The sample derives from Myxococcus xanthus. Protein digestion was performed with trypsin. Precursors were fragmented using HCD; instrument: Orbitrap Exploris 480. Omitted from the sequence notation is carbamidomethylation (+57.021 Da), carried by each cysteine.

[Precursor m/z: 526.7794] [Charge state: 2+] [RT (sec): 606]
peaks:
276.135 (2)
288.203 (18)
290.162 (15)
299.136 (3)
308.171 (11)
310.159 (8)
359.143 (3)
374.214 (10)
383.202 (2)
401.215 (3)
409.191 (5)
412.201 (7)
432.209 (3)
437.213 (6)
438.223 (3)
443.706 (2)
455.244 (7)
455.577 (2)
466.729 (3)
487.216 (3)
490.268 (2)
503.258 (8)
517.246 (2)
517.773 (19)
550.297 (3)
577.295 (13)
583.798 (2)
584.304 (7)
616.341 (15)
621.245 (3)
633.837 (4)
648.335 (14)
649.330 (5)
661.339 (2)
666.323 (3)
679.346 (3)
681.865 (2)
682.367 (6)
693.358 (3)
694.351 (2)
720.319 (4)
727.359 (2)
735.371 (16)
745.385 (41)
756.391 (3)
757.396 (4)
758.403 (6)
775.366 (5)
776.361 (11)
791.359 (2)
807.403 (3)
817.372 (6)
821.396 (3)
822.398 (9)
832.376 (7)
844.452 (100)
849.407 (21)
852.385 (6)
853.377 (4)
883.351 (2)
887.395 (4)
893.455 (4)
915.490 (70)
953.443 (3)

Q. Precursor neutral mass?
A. Taking the proton mass 1.00728 off the m/z and then multiplying by 2 gives 1051.544 Da.

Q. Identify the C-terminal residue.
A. Arginine (R)

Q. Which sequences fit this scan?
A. HAVELEQAR
P(correct): 99%

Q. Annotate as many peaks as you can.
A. 290.162 b3-H2O, 308.171 b3, 374.214 y3, 437.213 b4, 503.258 y4, 517.773 parent-H2O++, 550.297 b5, 616.341 y5, 661.339 b6-H2O, 679.346 b6, 745.385 y6, 807.403 b7, 844.452 y7, 915.490 y8

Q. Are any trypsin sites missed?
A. None.

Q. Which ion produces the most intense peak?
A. The identity of the m/z 844.452 peak is y7: the last 7 residues (VELEQAR), charge 1+.

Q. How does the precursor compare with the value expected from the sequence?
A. Computed m/z 526.7778, giving +3.0 ppm error.

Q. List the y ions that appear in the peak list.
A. y3, y4, y5, y6, y7 and y8.